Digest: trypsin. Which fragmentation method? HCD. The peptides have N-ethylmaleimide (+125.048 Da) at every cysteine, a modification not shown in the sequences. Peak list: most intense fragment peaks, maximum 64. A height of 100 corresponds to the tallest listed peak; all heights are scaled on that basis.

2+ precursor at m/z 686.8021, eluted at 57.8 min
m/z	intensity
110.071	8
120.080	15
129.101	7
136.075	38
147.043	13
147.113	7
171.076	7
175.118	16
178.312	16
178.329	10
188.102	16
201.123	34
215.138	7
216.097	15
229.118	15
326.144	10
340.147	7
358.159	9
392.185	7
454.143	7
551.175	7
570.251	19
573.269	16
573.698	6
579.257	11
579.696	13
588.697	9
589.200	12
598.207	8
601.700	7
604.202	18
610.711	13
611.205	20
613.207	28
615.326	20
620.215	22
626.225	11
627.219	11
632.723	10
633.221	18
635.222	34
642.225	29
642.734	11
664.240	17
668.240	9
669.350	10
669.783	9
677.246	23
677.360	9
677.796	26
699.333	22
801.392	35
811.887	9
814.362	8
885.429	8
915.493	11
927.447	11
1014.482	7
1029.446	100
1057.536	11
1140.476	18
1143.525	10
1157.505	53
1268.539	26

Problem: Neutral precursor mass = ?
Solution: 1371.590 Da, the result of (m/z minus 1.00728) times 2.

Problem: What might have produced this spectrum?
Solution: NTQCDACIVR - 99%

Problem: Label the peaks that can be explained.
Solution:
y1 175.118
a2 188.102
b2 216.097
b3-H2O 326.144
y8-H2O^2+ 570.251
y8^2+ 579.257
y4 615.326
prec-H2O^2+ 677.796
y6 801.392
y7 1029.446
y8-NH3 1140.476
y8 1157.505

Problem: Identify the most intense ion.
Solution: It is y7 at m/z 1029.446: the last 7 residues (CDACIVR), charge 1+.